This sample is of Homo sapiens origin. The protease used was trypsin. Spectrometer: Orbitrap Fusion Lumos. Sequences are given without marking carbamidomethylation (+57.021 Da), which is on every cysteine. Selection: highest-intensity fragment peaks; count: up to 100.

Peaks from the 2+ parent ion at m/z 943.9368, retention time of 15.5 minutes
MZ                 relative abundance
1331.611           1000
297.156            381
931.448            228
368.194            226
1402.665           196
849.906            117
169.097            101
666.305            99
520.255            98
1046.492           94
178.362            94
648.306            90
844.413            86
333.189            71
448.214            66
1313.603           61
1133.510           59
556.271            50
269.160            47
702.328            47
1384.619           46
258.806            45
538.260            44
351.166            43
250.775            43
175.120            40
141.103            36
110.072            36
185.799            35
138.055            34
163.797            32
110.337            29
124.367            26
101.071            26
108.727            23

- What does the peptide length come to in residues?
  Residues: 19.

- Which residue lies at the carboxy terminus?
  Arginine (R)

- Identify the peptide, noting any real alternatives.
  STPAQAPTSDSPVAEDASR, almost certain

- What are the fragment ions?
  imm. Q (101.071), internal PA-CO (141.103), internal PA (169.097), y1 (175.120), internal PAQ (297.156), y3 (333.189), internal PAQA (368.194), y4 (448.214), b6-H2O (538.260), b6 (556.271), y6 (648.306), y13^2 (666.305), y8 (844.413), y17^2 (849.906), y9 (931.448), y10 (1046.492), y11 (1133.510), y13-H2O (1313.603), y13 (1331.611), y14-H2O (1384.619), y14 (1402.665)

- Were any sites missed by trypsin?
  No, none.

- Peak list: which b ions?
  b6.